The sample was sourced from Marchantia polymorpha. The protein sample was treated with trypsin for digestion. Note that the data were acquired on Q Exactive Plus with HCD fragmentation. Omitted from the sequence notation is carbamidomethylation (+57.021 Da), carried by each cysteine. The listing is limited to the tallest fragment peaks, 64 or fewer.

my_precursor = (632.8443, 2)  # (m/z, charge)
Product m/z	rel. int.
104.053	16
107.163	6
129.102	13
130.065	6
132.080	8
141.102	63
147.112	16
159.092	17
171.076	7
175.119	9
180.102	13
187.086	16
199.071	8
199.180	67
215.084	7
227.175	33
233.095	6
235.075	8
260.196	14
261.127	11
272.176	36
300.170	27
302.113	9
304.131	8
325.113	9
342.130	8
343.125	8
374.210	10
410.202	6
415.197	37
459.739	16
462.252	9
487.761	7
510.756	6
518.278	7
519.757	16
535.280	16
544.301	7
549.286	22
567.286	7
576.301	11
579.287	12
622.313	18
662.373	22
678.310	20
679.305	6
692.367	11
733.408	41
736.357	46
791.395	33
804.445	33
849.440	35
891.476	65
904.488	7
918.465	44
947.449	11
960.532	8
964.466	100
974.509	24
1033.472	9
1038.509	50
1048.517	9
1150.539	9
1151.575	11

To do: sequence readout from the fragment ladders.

Charge 2+ and m/z 632.8443 put the neutral mass of the precursor at 1263.674 Da.

y series read C-terminus first; origin at water plus a proton (19.018):
y1 147.112: +128.094 = K
y2 260.196: +113.084 = L/I
y4 462.252: +202.056 = a gap that may be D + S (this step gives no order)
y5 549.286: +87.034 = S
y6 662.373: +113.087 = L/I
y7 733.408: +71.035 = A
y8 804.445: +71.037 = A
y9 891.476: +87.031 = S
y10 1038.509: +147.033 = M(+15.99)
Step from the final y ion to the whole peptide (MH+): 226.17 = a gap consistent with L/I + L/I

From the N-terminus, the b series, with one proton (1.007) as its origin:
b2 227.175: +226.168 = a gap consistent with L/I + L/I
b3 374.210: +147.035 = M(+15.99)

These singly charged ions give only part of the sequence: <226.168>M[Oxidation]SAALS<202.056>LK. Any L could be I.

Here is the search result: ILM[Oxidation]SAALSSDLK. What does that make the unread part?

226.168 Da is IL, whose residues add up to 226.168.
202.056 Da is SD, whose residues add up to 202.059.
Its calculated mass is 1263.674 Da, and the precursor gives 1263.674.

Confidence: almost certain
Fragment matches:
ion	m/z
y1	147.112
y2	260.196
y4	462.252
y5	549.286
y6	662.373
y7	733.408
y8	804.445
y9	891.476
y10	1038.509
y10++	519.757
y11++	576.301
b2	227.175
b3	374.210
y1-H2O	129.102
y10-CH4SO	974.509
y10-CH4SO++	487.761
y10-H2O++	510.756
y11-CH4SO++	544.301
a2	199.180
immonium M	104.053